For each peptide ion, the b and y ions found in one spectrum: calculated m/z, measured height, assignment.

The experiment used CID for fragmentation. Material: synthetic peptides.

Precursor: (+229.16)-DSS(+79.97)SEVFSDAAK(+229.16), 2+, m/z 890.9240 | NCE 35
345.197	34	b1+
376.276	36	y1+
432.229	12	b2+
434.242	7	y6++
447.313	15	y2+
518.350	100	y3+
591.814	1	y9++
599.228	2	b3+
633.377	16	y4+
675.313	3	y10++
686.260	3	b4+
718.829	9	y11++
720.409	32	y5+
815.302	34	b5+
867.477	56	y6+
914.371	34	b6+
966.546	30	y7+
1061.439	18	b7+
1095.588	10	y8+
1148.471	6	b8+
1182.620	59	y9+
1263.498	54	b9+
1334.535	6	b10+
1349.619	4	y10+
1405.572	16	b11+
1436.651	15	y11+

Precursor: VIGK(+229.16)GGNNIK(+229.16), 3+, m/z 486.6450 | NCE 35
213.160	5	b2+
270.181	2	b3+
302.205	2	y3++
314.223	4	b4++
342.734	2	b5++
359.226	4	y4++
371.245	3	b6++
376.276	100	y1+
416.248	80	y6++
428.266	14	b7++
489.360	1	y2+
541.830	29	b9++
594.877	11	y7++
603.403	14	y3+
623.388	73	y8++
627.439	8	b4+
679.930	2	y9++
684.461	3	b5+
717.446	5	y4+
741.482	4	b6+
774.467	3	y5+
831.489	3	y6+
855.525	1	b7+

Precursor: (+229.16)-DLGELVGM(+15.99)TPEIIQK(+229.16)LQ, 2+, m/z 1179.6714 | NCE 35
345.197	9	b1+
458.281	10	b2+
515.303	13	b3+
599.374	4	y8++
617.418	14	y3+
644.345	68	b4+
745.477	19	y4+
757.429	85	b5+
856.498	100	b6+
858.002	28	y13++
858.561	26	y5+
913.519	34	b7+
971.645	17	y6+
1007.576	2	y16++
1050.095	32	b15++
1060.555	40	b8+
1100.688	5	y7+
1106.637	49	b16++
1161.602	14	b9+
1197.740	90	y8+
1298.788	45	y9+
1387.698	8	b11+
1445.823	7	y10+
1500.782	11	b12+
1502.845	55	y11+
1601.913	16	y12+
1613.866	10	b13+
1714.997	9	y13+
1741.924	5	b14+
1844.040	2	y14+
1901.062	5	y15+

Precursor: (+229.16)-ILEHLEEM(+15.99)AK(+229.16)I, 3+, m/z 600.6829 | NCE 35
343.254	6	b1+
361.724	100	b4++
418.266	31	b5++
418.741	20	y5++
456.338	6	b2+
483.262	71	y6++
489.360	46	y2+
539.804	9	y7++
547.308	60	b7++
560.397	51	y3+
585.381	49	b3+
608.334	6	y8++
620.826	63	b8++
656.344	43	b9++
707.432	29	y4+
722.440	57	b4+
729.397	6	y10++
835.524	17	b5+
836.475	40	y5+
964.567	6	b6+
965.518	29	y6+
1078.602	3	y7+